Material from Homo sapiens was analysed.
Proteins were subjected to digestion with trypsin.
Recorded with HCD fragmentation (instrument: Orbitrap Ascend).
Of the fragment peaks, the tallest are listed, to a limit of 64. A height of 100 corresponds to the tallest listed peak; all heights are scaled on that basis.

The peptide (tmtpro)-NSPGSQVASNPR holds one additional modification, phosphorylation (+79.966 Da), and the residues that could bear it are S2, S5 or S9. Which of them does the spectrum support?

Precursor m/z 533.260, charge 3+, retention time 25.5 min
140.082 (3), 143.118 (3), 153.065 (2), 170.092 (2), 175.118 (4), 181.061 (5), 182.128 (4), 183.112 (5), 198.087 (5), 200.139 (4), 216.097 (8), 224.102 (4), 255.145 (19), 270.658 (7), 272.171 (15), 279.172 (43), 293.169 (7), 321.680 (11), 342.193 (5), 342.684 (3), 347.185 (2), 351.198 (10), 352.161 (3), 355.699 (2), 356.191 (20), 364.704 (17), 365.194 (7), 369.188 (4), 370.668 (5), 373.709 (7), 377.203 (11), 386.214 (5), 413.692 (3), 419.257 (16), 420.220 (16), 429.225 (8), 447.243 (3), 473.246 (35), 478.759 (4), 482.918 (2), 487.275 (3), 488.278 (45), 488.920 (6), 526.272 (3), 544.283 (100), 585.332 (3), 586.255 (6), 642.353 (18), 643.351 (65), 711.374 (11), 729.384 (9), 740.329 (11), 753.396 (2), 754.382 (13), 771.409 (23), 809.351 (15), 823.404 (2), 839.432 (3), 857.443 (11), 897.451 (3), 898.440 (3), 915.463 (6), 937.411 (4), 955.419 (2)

When tested against b2 at 586.255, b4 at 740.329 and y9 at 915.463, the placement at S2 holds and the placement at S5 does not. The evidence from y4 at 473.246, y5 at 544.283 and y6 at 643.351 fits S2 and not S9. The modification resides on S2; written in full, (tmtpro)-NS(ph)PGSQVASNPR.

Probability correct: 99%
Annotation:
mz,ion
175.118,y1
272.171,y2
386.214,y3
473.246,y4
544.283,y5
643.351,y6
771.409,y7
915.463,y9
419.257,b1
586.255,b2
740.329,b4
955.419,b6
255.145,y2-NH3
369.188,y3-NH3
526.272,y5-H2O
753.396,y7-H2O
754.382,y7-NH3
377.203,y7-H2O++
897.451,y9-H2O
898.440,y9-NH3
488.278,b2-H3PO4
585.332,b3-H3PO4
642.353,b4-H3PO4
729.384,b5-H3PO4
809.351,b5-H2O
857.443,b6-H3PO4
937.411,b6-H2O
198.087,internal SQ-H2O
216.097,internal SQ